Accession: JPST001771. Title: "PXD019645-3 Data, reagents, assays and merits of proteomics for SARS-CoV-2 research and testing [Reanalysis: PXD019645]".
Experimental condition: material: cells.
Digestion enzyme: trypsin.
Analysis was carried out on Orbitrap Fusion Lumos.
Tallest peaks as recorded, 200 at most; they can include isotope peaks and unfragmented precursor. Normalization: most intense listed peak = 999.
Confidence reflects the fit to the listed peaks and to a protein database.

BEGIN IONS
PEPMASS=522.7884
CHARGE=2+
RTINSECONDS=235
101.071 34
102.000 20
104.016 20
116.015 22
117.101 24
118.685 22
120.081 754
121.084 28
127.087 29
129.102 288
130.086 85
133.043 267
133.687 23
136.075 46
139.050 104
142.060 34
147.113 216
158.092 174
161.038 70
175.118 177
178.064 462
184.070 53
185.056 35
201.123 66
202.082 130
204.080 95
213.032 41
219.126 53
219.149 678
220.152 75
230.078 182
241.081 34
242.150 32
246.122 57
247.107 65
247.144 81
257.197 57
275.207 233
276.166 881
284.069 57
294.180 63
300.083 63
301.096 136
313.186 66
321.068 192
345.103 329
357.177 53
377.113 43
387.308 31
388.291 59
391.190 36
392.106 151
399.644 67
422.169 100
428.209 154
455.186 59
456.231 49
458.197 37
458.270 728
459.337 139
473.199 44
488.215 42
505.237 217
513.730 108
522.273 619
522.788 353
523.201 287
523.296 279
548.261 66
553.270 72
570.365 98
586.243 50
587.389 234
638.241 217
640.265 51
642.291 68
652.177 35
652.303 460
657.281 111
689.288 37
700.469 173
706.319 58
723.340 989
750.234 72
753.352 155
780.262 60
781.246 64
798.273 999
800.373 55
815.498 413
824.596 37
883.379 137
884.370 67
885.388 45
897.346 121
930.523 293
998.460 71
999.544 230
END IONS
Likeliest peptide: NDDLQKAIK - 80% or NDDLQAKIK - 15%
The peaks leave doubt about the order of one residue pair.
Neutral mass: 1043.562 Da
Annotated peaks (top candidate): 101.071: Q immonium, 129.102: y1-H2O, 130.086: y1-NH3, 147.113: y1, 202.082: a2, 230.078: b2, 345.103: b3, 459.337: y4, 522.788: precursor 2+, 570.365: y5-NH3, 586.243: b5, 587.389: y5, 700.469: y6, 815.498: y7, 930.523: y8